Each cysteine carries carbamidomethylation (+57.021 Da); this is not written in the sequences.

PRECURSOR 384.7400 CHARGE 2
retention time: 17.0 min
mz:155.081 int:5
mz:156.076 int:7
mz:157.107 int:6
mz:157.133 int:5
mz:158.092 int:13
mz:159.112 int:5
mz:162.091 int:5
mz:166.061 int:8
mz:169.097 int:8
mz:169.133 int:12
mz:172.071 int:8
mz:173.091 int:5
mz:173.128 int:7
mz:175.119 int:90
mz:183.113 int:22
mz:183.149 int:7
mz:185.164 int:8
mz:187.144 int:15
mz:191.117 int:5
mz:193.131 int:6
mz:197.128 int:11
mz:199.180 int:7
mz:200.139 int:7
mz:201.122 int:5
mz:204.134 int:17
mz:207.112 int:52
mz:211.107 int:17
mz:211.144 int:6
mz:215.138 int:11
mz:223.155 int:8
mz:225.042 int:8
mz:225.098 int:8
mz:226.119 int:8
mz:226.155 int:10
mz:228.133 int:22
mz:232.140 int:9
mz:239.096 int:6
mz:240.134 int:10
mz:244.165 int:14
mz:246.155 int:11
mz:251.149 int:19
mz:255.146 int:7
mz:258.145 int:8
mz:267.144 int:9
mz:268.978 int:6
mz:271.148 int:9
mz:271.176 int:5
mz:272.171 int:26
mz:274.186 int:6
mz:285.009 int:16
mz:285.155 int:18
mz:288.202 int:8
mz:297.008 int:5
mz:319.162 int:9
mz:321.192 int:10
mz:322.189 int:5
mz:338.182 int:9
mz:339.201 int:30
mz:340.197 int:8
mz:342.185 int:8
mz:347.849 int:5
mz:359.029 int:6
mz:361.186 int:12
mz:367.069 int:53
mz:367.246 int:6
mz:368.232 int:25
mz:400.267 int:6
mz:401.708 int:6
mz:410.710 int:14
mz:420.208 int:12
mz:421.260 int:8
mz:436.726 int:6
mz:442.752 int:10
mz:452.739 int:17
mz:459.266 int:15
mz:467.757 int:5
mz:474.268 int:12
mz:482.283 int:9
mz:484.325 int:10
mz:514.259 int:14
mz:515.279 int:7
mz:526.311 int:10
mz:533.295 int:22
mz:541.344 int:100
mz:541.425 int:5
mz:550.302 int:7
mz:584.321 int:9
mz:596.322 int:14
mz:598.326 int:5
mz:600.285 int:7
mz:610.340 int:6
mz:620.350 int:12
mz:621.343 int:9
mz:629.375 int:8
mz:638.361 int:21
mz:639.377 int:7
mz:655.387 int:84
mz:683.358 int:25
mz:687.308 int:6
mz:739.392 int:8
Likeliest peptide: LNGVPLR
Confidence: possible
Other possibilities: INGVPLR (unlikely)
I/L variants: identical fragment masses.
Observed mass: 767.465 Da
Annotated peaks for the first candidate: y1-18 157.107, y1-17 158.092, y1 175.119, a2 200.139, b2-17 211.107, b2 228.133, b3-18 267.144, y5^2 271.176, b3 285.155, y2 288.202, y3-18 367.246, y3-17 368.232, y4 484.325, y5 541.344, y6-17 638.361, y6 655.387

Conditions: The biological source of the sample is Nicotiana benthamiana. Sample conditions: material: leaf. The digestion used trypsin. Instrument: Q Exactive (fragmentation by HCD).